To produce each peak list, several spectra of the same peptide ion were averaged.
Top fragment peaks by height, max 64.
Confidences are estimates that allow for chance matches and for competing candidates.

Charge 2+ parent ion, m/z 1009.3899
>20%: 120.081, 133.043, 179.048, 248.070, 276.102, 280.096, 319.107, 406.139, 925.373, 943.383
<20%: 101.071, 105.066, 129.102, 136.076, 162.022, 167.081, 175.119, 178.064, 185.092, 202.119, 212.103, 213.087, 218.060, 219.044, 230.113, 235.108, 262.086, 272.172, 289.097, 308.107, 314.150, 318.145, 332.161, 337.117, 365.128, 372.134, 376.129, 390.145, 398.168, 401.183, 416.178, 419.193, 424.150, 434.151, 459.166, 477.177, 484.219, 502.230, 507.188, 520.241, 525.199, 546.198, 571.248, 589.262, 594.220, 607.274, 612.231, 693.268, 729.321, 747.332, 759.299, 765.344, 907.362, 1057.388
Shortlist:
1. SC[Carbamidomethyl]QTSFC[Carbamidomethyl]GFPSFSTSGTC[Carbamidomethyl] (confidence 99%)
Theoretical neutral mass: 2016.7652 Da; Explained intensity: 78%; Protein's organism: Homo sapiens; Order not shown by the fragments: S1-C2, S5-F9, P10-S11
Peak identities: 179.048 y1, 280.096 y2, 337.117 y3, 424.150 y4, 525.199 y5, 612.231 y6, 759.299 y7, 943.383 y9, 248.070 b2, 376.129 b3, 477.177 b4, 262.086 y2-H2O, 319.107 y3-H2O, 406.139 y4-H2O, 507.188 y5-H2O, 594.220 y6-H2O, 925.373 y9-H2O, 459.166 b4-H2O, 546.198 b5-H2O, 693.268 b6-H2O, 1057.388 b9-H2O, 167.081 int PS-H2O, 185.092 int PS, 202.119 int QT-CO, 212.103 int QT-H2O, 218.060 int C[Carbamidomethyl]G, 230.113 int QT, 235.108 int SF, 289.097 int C[Carbamidomethyl]Q, 308.107 int FC[Carbamidomethyl], 314.150 int FPS-H2O, 332.161 int FPS, 365.128 int FC[Carbamidomethyl]G, 372.134 int C[Carbamidomethyl]QT-H2O, 390.145 int C[Carbamidomethyl]QT, 419.193 int PSFS, 520.241 int PSFST, 607.274 int PSFSTS, 101.071 immonium Q, 120.081 immonium F, 133.043 immonium C(cam)

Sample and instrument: Sample: Homo sapiens. The method of fragmentation was HCD.